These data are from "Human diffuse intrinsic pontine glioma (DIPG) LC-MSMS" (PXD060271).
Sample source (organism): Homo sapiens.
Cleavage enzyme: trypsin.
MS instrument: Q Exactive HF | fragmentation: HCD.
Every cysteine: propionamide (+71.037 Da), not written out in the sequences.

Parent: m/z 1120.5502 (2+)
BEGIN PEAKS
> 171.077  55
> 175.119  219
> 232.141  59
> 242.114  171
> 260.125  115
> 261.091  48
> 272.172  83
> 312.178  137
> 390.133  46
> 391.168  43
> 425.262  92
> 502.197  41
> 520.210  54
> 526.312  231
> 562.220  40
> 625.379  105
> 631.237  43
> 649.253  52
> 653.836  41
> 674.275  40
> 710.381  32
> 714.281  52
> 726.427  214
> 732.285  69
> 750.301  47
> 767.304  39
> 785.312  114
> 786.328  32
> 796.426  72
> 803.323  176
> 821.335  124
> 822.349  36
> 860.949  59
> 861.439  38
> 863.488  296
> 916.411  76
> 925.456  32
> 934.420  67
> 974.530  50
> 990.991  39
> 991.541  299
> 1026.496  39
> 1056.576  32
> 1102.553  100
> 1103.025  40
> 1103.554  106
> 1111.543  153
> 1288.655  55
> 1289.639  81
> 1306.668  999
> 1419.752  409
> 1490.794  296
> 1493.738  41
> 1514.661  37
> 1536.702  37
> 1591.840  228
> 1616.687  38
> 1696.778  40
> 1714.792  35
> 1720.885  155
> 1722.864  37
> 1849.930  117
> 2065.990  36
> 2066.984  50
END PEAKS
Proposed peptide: STAMEETAIWEQHTVTLHR (99%)
Modifications: none
Chemical formula: C96H150N28O32S
Calculated monoisotopic mass: 2239.0692 Da
Mass error: +7.4 ppm
Share of listed intensity explained: 87%
Bonds covered: 16 of 18
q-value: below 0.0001
Organism: Homo sapiens
Measured neutral mass: 2239.086 Da
Order taken from the database: S1-T2, W10-E11
Ions assigned: 171.077 = b_2-H2O, 175.119 = y_1, 242.114 = b_3-H2O, 260.125 = b_3, 261.091 = internal ME, 312.178 = y_2, 390.133 = internal MEE, 391.168 = b_4, 425.262 = y_3, 502.197 = b_5-H2O, 520.210 = b_5, 526.312 = y_4, 625.379 = y_5, 631.237 = b_6-H2O, 649.253 = b_6, 653.836 = y_10²⁺, 710.381 = y_11²⁺, 726.427 = y_6, 732.285 = b_7-H2O, 750.301 = b_7, 796.426 = y_13²⁺, 803.323 = b_8-H2O, 821.335 = b_8, 860.949 = y_14²⁺, 863.488 = y_7, 916.411 = b_9-H2O, 925.456 = y_15²⁺, 934.420 = b_9, 974.530 = y_8-NH3, 990.991 = y_16²⁺, 991.541 = y_8, 1026.496 = y_17²⁺, 1103.554 = y_9-NH3, 1111.543 = p-H2O²⁺, 1288.655 = y_10-H2O, 1289.639 = y_10-NH3, 1306.668 = y_10, 1419.752 = y_11, 1490.794 = y_12, 1514.661 = b_13, 1591.840 = y_13, 1696.778 = b_15-H2O, 1714.792 = b_15, 1720.885 = y_14, 1849.930 = y_15, 2065.990 = b_18, 2066.984 = b_18 iso1